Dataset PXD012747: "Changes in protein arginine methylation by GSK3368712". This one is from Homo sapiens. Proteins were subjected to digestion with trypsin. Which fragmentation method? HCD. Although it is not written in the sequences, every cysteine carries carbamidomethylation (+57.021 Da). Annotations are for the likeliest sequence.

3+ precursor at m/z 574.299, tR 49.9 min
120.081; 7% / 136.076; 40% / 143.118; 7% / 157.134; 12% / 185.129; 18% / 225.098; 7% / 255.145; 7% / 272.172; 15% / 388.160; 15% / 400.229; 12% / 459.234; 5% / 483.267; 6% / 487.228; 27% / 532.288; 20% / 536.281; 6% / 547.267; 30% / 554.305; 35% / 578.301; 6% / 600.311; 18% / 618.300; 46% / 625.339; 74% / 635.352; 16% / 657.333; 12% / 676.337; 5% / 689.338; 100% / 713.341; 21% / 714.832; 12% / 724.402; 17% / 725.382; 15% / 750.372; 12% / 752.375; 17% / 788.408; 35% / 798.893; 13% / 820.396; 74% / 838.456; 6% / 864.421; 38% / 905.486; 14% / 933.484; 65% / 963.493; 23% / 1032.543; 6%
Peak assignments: 689.338 y6+ | 820.396 b7+ | 625.339 y6-CH4SO+ | 933.484 b8+ | 618.300 y5+ | 136.076 imm Y | 554.305 y5-CH4SO+ | 788.408 y7+ | 547.267 y4+ | 487.228 b4+ | 600.311 b5+ | 388.160 b3+ | 272.172 y2+ | 905.486 a8+ | 400.229 y3+ | 225.098 b2+ | 255.145 y2-NH3+ | 1032.543 b9+ | 483.267 y4-CH4SO+ | 459.234 a4+
Sequences that fit:
1. SHYVLYGLVAAM(ox)QPR | very high
Modified residues: oxidation on M12 | Matched intensity: 69% | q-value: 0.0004 | Protein match: 26S proteasome non-ATPase regulatory subunit 2 (PSMD2, Q13200) | Measured neutral mass: 1719.875 Da